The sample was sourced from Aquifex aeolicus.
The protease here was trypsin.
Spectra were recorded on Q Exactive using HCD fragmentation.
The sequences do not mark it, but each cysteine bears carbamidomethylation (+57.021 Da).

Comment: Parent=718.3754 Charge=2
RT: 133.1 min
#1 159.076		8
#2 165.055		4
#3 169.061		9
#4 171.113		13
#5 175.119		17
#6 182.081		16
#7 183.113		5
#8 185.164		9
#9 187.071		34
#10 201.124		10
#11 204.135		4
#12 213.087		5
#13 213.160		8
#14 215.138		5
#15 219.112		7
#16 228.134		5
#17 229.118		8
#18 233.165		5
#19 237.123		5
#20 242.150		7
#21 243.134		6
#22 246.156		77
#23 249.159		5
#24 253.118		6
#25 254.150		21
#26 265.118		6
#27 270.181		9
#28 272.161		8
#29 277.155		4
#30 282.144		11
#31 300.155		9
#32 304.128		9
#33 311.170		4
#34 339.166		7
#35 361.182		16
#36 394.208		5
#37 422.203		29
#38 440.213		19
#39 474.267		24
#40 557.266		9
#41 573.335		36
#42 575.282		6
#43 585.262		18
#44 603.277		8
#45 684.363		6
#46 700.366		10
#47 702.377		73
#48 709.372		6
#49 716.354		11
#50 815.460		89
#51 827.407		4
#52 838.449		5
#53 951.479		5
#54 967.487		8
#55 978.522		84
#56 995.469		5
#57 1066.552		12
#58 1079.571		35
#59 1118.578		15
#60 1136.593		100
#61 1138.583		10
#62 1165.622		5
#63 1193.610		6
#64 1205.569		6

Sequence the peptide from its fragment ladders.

The precursor has m/z 718.3754 and charge 2+, which gives a neutral mass of 1434.736 Da.

y ions in order from the C-terminus, measured from water plus a proton (19.018):
y1 175.119: +156.101 = R
y2 246.156: +71.037 = A
y3 361.182: +115.026 = D
y4 474.267: +113.085 = L/I
y5 573.335: +99.068 = V
y6 702.377: +129.042 = E
y7 815.460: +113.083 = L/I
y8 978.522: +163.062 = Y
y9 1079.571: +101.049 = T
y10 1136.593: +57.022 = G
End of the y ladder to MH+: 299.15 = a gap (could be L/I + W, in either order)

b series from the N-terminal end, starting value H+ (1.007):
b? 187.071: +186.064 = a gap (could be W, or A + D, or E + G, in either order)
b? 300.155: +113.084 = L/I

That gives [186.064 Da]LGTYLEVLDAR; these steps do not settle the rest. Each L may be isoleucine.

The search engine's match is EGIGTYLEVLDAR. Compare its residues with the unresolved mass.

- EG: calculated 186.064, observed 186.064
Whole peptide: calculated 1434.735 Da, measured 1434.736.

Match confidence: very high
Fragment assignments: 175.119 = y1 | 246.156 = y2 | 361.182 = y3 | 474.267 = y4 | 573.335 = y5 | 702.377 = y6 | 815.460 = y7 | 978.522 = y8 | 1079.571 = y9 | 1136.593 = y10 | 187.071 = b2 | 300.155 = b3 | 684.363 = y6-H2O | 1118.578 = y10-H2O | 169.061 = b2-H2O | 282.144 = b3-H2O | 339.166 = b4-H2O | 440.213 = b5-H2O | 603.277 = b6-H2O | 716.354 = b7-H2O | 159.076 = a2 | 272.161 = a3 | 709.372 = p-H2O²⁺ | 171.113 = int. GI | 185.164 = int. VL-CO | 201.124 = int. EV-CO | 213.160 = int. VL | 215.138 = int. LE-CO | 228.134 = int. GIG | 229.118 = int. EV | 237.123 = int. TY-CO | 243.134 = int. LE | 249.159 = int. YL-CO | 265.118 = int. TY | 277.155 = int. YL